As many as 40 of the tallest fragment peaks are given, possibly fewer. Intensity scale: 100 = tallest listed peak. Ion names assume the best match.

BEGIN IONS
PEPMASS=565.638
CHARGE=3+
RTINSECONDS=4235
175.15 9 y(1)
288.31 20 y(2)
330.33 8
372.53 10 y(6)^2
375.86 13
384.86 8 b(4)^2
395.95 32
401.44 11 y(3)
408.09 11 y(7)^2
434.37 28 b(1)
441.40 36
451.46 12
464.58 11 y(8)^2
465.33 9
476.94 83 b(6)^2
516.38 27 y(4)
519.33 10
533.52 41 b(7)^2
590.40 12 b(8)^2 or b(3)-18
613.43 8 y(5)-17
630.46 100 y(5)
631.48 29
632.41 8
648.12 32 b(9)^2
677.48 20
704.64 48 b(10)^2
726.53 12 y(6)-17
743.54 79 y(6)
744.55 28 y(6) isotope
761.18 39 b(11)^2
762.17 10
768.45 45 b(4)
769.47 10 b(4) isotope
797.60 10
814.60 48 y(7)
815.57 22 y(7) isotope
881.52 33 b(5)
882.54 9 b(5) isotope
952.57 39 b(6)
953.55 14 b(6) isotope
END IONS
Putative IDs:
- [iTRAQ8plex]-ESSC[Carbamidomethyl]LALNDLLR (99%)
Chemical formula: C64[13C]7H123N20[15N]O24S
Calculated monoisotopic mass: 1693.8976 Da
Share of listed intensity explained: 81%
Bonds covered: 9 of 11
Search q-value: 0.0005
Observed mass: 1693.892 Da
Order not fixed by the main ion series: S2-C4

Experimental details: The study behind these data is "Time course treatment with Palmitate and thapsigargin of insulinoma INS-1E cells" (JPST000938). The sample derives from Rattus rattus. Conditions of this sample: material: INS-1E insulinoma cells; strain: INS-1E. The peptides come from proteins digested with trypsin. Precursors were fragmented using CID; instrument: LTQ Orbitrap Velos. Expect fragment mass errors of up to 0.5 m/z.